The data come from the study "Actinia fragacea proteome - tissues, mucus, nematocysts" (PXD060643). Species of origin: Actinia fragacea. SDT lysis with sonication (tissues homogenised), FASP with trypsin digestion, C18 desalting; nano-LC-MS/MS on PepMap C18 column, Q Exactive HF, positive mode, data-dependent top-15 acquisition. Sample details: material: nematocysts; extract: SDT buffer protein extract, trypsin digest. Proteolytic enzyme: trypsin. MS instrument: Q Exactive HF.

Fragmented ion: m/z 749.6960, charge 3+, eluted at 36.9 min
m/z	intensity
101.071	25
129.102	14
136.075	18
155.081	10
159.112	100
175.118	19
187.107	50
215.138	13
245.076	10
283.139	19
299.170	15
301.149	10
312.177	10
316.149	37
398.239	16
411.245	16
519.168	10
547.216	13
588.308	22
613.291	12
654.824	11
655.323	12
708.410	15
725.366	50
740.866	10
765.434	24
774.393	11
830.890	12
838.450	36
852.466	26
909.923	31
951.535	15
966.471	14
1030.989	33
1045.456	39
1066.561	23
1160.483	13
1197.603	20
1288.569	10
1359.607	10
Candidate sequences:
- SVEISATSLAKDPYGDHEEAK	90%
Mods: none; Mass error: -1.8 ppm; Intensity explained: 46%; Bond coverage: 9 of 20; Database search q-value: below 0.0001; Protein: Catenin alpha-2-like (LOC116299831, A0A6P8IB19); Observed mass: 2246.066 Da
Ions assigned:
- a2, 159.112
- b2, 187.107
- y9, 1045.456
- b3, 316.149
- y19 2+, 1030.989
- y17 2+, 909.923
- Y immonium, 136.075
- y18 2+, 966.471
- y1-H2O, 129.102
- y10, 1160.483
- y15 2+, 830.890
- y5, 613.291
- y12, 1359.607
- y11, 1288.569